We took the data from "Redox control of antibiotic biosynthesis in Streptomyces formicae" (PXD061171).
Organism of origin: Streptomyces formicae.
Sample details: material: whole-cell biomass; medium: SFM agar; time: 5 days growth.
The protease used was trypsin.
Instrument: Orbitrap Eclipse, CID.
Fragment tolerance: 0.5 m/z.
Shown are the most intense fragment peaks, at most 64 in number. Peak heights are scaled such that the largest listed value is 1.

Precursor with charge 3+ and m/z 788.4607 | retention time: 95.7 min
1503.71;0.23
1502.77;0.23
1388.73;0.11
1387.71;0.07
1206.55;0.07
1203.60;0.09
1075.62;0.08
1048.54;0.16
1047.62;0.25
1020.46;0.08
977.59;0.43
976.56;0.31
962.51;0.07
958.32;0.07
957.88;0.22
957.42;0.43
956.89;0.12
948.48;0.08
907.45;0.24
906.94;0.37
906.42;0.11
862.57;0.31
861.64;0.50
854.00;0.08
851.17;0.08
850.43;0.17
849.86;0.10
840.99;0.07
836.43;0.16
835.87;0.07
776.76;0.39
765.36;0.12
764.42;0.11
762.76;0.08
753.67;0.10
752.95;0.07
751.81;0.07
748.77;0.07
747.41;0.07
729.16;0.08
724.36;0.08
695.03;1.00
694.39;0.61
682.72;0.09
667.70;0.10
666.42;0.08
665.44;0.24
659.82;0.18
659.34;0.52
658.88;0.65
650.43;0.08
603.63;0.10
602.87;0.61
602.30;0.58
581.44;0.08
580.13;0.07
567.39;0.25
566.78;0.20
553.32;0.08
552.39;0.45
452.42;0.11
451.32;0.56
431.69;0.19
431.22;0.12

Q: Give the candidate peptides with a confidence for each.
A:
1. (tmtpro)-QASLEELGALADPVLTK(tmtpro) (confidence 0.99)

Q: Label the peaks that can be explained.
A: 451.32 -> y1 | 552.39 -> y2 | 665.44 -> y3 | 764.42 -> y4 | 861.64 -> y5 | 431.22 -> y5²⁺ | 976.56 -> y6 | 1047.62 -> y7 | 962.51 -> b6 | 1075.62 -> b7 | 566.78 -> b8²⁺ | 1203.60 -> b9 | 602.30 -> b9²⁺ | 658.88 -> b10²⁺ | 1387.71 -> b11 | 694.39 -> b11²⁺ | 1502.77 -> b12 | 751.81 -> b12²⁺ | 850.43 -> b14²⁺ | 906.94 -> b15²⁺ | 957.42 -> b16²⁺ | 747.41 -> y4-NH3 | 840.99 -> b14-H2O²⁺ | 948.48 -> b16-H2O²⁺ or b16-NH3²⁺ | 452.42 -> y1 iso1 | 553.32 -> y2 iso1 | 666.42 -> y3 iso1 | 862.57 -> y5 iso1 | 1048.54 -> y7 iso1 | 1503.71 -> b12 iso1

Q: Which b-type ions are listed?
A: b6, b7, b8, b9, b10, b11, b12, b14, b15 and b16.

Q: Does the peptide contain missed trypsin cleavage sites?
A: Missed sites: 0.

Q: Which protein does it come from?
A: Probable cell division protein WhiA (whiA, A0A291Q574), residues 273 to 289.

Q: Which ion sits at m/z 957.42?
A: m/z 957.42 is assigned as b16²⁺, that is, the first 16 residues (QASLEELGALADPVLT), charge 2+.